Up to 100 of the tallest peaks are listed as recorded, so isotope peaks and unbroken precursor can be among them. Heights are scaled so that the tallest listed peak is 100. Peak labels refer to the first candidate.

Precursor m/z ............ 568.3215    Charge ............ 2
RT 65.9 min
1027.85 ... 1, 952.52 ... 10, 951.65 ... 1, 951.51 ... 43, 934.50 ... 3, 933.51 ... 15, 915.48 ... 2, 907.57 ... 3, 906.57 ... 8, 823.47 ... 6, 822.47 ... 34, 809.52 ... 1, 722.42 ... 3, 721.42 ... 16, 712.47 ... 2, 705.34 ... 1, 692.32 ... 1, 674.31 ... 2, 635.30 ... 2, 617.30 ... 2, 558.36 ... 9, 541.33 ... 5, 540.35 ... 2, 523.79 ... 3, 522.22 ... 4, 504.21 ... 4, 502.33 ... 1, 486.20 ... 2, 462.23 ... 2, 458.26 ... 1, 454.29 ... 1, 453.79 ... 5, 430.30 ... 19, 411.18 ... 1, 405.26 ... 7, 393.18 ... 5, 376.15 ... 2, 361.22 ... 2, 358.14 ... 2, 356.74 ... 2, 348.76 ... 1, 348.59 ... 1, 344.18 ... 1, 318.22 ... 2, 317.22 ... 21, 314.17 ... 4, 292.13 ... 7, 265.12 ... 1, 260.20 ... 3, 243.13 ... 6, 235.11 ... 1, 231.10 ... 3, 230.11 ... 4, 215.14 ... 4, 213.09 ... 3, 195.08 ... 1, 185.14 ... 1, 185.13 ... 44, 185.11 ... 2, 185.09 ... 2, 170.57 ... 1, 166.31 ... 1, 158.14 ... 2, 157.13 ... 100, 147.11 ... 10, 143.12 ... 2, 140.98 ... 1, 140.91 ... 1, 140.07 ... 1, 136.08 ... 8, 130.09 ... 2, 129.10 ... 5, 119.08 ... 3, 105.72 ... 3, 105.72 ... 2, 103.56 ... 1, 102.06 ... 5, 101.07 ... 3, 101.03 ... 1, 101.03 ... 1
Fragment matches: y(1) = 147.11, y(2) = 260.20, y(3) = 317.22, y(4) = 430.30, y(5) = 558.36, y(6) = 721.42, y(6)++ = 361.22, y(7) = 822.47, y(8) = 951.51, b(2) = 185.13, b(3) = 314.17, y(1)-H2O = 129.10, y(1)-NH3 = 130.09, y(5)-NH3 = 541.33, y(8)-H2O = 933.51, y(9)-H2O++ = 523.79, a(2) = 157.13, int. ET-H2O = 213.09, int. LE-CO = 215.14, int. ET = 231.10, int. LE = 243.13, int. TY = 265.12, int. YQ = 292.13, int. LET = 344.18, int. TYQ = 393.18, int. YQIG = 462.23, int. ETYQ = 522.22, immonium Q = 101.07, immonium E = 102.06, immonium Y = 136.08, a(2) isotope = 158.14, y(3) isotope = 318.22, y(6) isotope = 722.42, y(7) isotope = 823.47, y(8) isotope = 952.52
Potential peptides:
1. ALETYQIGLK, secure, 99%
Modified residues: none; Chemical formula: C52H86N12O16; Error: -0.0 ppm; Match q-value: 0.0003; Source protein: STI1 domain-containing protein (AXG93_2953s1090, A0A176WLB3); Species: Marchantia polymorpha; Neutral mass: 1134.628 Da; Order not fixed by the main ion series: A1-L2

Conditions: Species: Marchantia polymorpha. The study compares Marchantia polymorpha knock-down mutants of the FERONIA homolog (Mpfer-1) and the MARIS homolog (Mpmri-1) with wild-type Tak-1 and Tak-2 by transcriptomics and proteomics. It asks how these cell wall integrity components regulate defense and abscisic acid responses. Experimental condition: run type: fraction series; material: thallus with rhizoids; pooled conditions: Tak-1, Tak-2, Mpfer-1, Mpmri-1; extract: strong cation exchange fractionation; fraction: SCX fraction 5. Proteolysis: trypsin. Recorded with HCD fragmentation (instrument: Q Exactive Plus).